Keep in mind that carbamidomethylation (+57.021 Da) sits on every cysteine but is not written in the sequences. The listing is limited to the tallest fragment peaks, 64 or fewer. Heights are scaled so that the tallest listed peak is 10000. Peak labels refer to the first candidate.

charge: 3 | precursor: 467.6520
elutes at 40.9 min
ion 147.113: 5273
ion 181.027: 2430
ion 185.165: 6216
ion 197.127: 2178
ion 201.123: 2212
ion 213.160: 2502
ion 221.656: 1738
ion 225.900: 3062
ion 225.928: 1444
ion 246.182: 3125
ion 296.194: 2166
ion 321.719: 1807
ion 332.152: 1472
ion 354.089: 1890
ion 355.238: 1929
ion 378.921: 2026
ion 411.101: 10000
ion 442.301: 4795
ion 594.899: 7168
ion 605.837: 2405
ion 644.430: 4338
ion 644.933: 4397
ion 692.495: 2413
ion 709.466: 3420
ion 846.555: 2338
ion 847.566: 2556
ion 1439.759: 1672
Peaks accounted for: 594.899 = y11^2+, 185.165 = a2, 147.113 = y1, 442.301 = y4, 644.933 = y12^2+ iso1, 644.430 = y12^2+, 709.466 = y7, 246.182 = y2, 213.160 = b2, 692.495 = b6, 846.555 = b8, 197.127 = int PV, 355.238 = y7^2+, 221.656 = y4^2+
Peptide call: IVIRPLPGLPVVK
Match confidence: confident
Runners-up: none found
Modified residues: none; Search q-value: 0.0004; Observed mass: 1399.934 Da

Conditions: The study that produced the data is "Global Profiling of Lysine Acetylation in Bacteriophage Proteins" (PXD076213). Proteins were proteolysed with trypsin. Fragment spectra were generated by HCD and measured on Q Exactive HF.